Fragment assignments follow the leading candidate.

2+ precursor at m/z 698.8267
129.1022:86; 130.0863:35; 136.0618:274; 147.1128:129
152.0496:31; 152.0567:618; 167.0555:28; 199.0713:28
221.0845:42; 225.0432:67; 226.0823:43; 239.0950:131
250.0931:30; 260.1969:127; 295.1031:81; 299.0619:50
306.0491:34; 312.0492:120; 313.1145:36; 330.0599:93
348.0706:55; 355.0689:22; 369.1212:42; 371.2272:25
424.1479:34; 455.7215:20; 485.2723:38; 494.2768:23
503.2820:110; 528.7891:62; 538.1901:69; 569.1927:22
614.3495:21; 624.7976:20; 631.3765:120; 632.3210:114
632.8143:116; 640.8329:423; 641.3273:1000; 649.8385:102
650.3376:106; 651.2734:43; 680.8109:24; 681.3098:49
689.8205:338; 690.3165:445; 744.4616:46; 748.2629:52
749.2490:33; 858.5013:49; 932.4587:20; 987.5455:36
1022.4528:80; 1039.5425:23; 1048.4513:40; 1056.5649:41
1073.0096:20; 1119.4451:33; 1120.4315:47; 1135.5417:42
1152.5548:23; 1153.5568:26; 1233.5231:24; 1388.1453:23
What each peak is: 129.1022 (y1-H2O), 130.0863 (y1-NH3), 147.1128 (y1), 226.0823 (b2-NH3), 260.1969 (y2), 371.2272 (y3-H2O), 455.7215 (b8-H3PO4 2+), 485.2723 (y4-H2O), 494.2768 (y8 2+), 503.2820 (y4), 528.7891 (y9-H3PO4 2+), 614.3495 (y5-NH3), 631.3765 (y5), 649.8385 (parent-H3PO4 2+), 650.3376 (parent-H3PO4 2+ isotope), 689.8205 (parent-H2O 2+), 690.3165 (parent-NH3 2+), 744.4616 (y6), 748.2629 (b6-H2O), 749.2490 (b6-NH3), 858.5013 (y7), 987.5455 (y8), 1056.5649 (y9-H3PO4), 1119.4451 (b9-H2O), 1120.4315 (b9-NH3), 1152.5548 (b10-H3PO4), 1153.5568 (b10-H3PO4 isotope), 1233.5231 (b10-NH3)
ID: QNS[+79.9663]ENIKNELK, 0.99
Precursor mass error: -0.5 ppm
Explained intensity: 36%
Bond coverage: 7 of 10
Neutral mass: 1395.639 Da
Stretches of unproven order: Q1-S3, N8-E9

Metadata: Species listed for the study: Saccharomyces cerevisiae and Homo sapiens. Conditions of this sample: extract: phosphopeptides (Fe(III)-IMAC enrichment). Which instrument? Orbitrap Fusion Lumos.